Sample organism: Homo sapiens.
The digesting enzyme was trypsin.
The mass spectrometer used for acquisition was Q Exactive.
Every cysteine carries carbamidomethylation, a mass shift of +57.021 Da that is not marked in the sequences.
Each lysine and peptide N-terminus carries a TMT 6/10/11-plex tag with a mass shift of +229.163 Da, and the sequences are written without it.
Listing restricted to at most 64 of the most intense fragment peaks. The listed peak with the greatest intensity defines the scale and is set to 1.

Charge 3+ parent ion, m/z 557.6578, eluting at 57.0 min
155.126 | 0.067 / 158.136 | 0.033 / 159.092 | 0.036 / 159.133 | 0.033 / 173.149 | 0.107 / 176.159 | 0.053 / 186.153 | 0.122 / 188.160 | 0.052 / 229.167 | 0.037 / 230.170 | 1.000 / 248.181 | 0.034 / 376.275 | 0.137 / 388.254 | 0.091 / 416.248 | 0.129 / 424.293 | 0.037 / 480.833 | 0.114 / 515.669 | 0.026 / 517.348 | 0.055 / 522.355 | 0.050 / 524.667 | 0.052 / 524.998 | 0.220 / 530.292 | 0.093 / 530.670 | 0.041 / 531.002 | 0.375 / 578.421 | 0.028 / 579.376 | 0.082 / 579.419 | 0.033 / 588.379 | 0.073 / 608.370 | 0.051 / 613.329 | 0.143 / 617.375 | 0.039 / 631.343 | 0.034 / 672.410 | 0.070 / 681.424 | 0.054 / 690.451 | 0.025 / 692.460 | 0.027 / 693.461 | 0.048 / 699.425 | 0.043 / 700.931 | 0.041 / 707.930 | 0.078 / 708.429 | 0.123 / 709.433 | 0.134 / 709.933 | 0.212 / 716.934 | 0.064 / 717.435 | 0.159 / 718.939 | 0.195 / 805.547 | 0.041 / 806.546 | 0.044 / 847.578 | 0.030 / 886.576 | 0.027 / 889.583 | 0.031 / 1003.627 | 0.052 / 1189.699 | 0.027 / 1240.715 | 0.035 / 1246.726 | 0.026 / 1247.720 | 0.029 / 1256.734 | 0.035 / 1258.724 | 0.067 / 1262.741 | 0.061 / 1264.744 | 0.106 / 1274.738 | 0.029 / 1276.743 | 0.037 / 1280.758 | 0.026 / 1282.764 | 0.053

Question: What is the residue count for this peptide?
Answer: Length: 7 residues.

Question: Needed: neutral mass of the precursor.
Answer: 1669.952 Da. Working: subtract the proton mass 1.00728 from the m/z, then multiply by 3.

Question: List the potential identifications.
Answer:
1. WNT[Phospho]LNKK	confident

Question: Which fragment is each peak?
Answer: immonium W at 159.092; cleaved tag at 230.170; y1 at 376.275; a1 at 388.254; b1 at 416.248; y3(2+) at 424.293; y4(2+) at 480.833; y5-H3PO4(2+) at 522.355; parent-H3PO4(3+) at 524.998; b2 at 530.292; y6-H3PO4(2+) at 579.376; b3-H3PO4 at 613.329; y3 at 847.578

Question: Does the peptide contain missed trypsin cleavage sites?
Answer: The enzyme failed to cut after K6, giving a count of 1.

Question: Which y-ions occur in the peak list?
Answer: y1, y3 and y4.

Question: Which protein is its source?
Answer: Microtubule-actin cross-linking factor 1, isoforms 6/7 (MACF1, O94854), residues 1452 to 1458.

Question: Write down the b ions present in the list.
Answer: b1 and b2.